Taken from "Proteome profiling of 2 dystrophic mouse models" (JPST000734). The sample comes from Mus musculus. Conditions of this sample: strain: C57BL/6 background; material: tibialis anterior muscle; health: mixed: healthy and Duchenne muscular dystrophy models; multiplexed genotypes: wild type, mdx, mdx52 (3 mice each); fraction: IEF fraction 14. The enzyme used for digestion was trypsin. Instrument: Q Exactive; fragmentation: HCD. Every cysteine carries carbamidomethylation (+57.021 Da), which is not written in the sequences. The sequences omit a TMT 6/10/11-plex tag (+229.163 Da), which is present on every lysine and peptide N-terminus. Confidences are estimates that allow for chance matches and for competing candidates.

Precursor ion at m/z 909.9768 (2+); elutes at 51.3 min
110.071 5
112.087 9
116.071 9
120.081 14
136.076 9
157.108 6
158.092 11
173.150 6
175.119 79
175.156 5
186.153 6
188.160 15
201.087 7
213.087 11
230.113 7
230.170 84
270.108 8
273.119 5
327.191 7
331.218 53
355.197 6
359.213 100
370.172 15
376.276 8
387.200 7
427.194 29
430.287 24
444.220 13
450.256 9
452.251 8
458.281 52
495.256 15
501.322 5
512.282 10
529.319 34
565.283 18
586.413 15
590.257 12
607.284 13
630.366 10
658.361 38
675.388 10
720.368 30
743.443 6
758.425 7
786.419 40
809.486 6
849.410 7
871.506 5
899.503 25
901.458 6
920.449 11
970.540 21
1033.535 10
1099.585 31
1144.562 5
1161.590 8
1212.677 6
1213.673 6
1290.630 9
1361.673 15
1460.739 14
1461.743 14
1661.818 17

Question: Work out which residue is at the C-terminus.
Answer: R, that is, arginine.

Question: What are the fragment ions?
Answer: 175.119 [y1] | 387.200 [y3] | 444.220 [y4] | 607.284 [y5] | 720.368 [y6] | 849.410 [y7] | 920.449 [y8] | 1033.535 [y9] | 1161.590 [y10] | 1290.630 [y11] | 1361.673 [y12] | 1460.739 [y13] | 359.213 [b1] | 458.281 [b2] | 529.319 [b3] | 658.361 [b4] | 786.419 [b5] | 899.503 [b6] | 970.540 [b7] | 1099.585 [b8] | 1212.677 [b9] | 157.108 [y1-H2O] | 158.092 [y1-NH3] | 273.119 [y2-NH3] | 370.172 [y3-NH3] | 427.194 [y4-NH3] | 590.257 [y5-NH3] | 1144.562 [y10-NH3] | 331.218 [a1] | 430.287 [a2] | 501.322 [a3] | 630.366 [a4] | 758.425 [a5] | 871.506 [a6] | 901.458 [p-NH3++] | 201.087 [internal-AE] | 213.087 [internal-PD] | 270.108 [internal-GPD] | 112.087 [imm. R-NH3] | 136.076 [imm. Y] | 230.170 [intact tag] | 1213.673 [b9 isotope] | 1461.743 [y13 isotope]

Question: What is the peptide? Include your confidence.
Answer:
  EVAEQLAEIYGPDR: confident, 99%